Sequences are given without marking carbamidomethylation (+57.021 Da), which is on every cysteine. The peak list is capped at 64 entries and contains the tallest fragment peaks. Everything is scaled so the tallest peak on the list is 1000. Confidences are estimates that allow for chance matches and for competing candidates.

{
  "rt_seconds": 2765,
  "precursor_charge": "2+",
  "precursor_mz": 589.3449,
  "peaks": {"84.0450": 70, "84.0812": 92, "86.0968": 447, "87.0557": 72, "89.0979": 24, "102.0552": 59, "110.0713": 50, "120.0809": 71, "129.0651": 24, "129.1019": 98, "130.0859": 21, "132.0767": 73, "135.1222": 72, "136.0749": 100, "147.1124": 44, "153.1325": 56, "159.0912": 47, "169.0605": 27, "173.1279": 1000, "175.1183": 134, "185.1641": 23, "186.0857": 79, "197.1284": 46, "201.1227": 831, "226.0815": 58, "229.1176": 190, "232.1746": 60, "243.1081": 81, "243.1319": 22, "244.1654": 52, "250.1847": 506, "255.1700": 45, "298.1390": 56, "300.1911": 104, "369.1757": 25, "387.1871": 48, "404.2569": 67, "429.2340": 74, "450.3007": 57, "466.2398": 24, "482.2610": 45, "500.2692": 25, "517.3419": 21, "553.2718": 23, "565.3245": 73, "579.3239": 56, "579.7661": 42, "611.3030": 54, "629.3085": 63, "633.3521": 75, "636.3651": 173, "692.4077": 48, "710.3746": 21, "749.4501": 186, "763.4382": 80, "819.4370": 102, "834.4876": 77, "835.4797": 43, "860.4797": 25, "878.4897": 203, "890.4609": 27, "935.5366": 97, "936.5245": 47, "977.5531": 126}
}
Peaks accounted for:
- 153.1325: y1
- 250.1847: y2
- 450.3007: y4
- 565.3245: y5
- 636.3651: y6
- 749.4501: y7
- 878.4897: y8
- 977.5531: y9
- 201.1227: b2
- 300.1911: b3
- 429.2340: b4
- 135.1222: y1-18
- 232.1746: y2-18
- 860.4797: y8-18
- 710.3746: b7-18
- 173.1279: a2
- 197.1284: VP internal
- 229.1176: VE internal
- 243.1319: EI internal
- 387.1871: ADTV internal
- 84.0450: immonium E-18
- 86.0968: immonium L/I
- 102.0552: immonium E
Ranked matches:
#1 SLVEIADTVPK(+6) (secure)
Formula: C46[13C]6H90N12O18
Error: +4.7 ppm
Explained intensity: 66%
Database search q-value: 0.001
Residues the ladder does not order: S1-L2, T8-V9

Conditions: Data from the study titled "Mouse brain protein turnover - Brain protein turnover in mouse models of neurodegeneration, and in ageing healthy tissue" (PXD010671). In terms of species, the sample is from Mus musculus. Proteolytic enzyme: trypsin. The spectra come from Q Exactive, and fragmentation was by HCD.